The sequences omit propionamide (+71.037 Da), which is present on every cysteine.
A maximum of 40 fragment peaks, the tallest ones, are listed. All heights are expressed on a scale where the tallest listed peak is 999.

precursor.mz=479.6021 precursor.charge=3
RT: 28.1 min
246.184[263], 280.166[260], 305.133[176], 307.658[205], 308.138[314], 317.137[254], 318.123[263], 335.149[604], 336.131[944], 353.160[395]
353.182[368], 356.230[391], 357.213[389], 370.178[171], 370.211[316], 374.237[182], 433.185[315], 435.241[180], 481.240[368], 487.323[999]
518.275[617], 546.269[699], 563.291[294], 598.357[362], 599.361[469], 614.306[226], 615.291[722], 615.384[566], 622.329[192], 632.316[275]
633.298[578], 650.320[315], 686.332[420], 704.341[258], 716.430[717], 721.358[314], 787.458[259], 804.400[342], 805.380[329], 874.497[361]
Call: QSHPLSATQIQVK
Estimated probability: 99%
Close rivals: none
Modified residues: none; Calculated monoisotopic mass: 1435.7783 Da; Mass error: +4.3 ppm; Intensity explained: 66%; Cleavages seen: 8 of 12; Protein: Spectrin alpha chain, non-erythrocytic 1 (SPTAN1, Q13813); Location: 323-335; Organism: Homo sapiens; Neutral mass: 1435.784 Da; Residues the ladder does not order: Q1-H3, P4-L5, V12-K13
Fragment matches:
487.323  y4
336.131  b3-NH3
716.430  y6
546.269  b5-NH3
335.149  b3-H2O
633.298  b6-NH3
615.384  y5
353.160  b3
356.230  y3-H2O
357.213  y3-NH3
598.357  y5-NH3
874.497  y8
804.400  b8-H2O
805.380  b8-NH3
433.185  b4-NH3
650.320  b6
721.358  b7
563.291  b5
632.316  b6-H2O
246.184  y2
787.458  y7
704.341  b7-NH3
622.329  a6
374.237  y3

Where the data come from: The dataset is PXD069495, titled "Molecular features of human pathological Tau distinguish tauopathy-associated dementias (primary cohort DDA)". Derived from Homo sapiens. Recorded for this sample: material: cerebral cortex; clinical group: Alzheimer disease; extract: sarkosyl-insoluble fraction. The protein sample was treated with trypsin for digestion. Instrument | timsTOF Pro.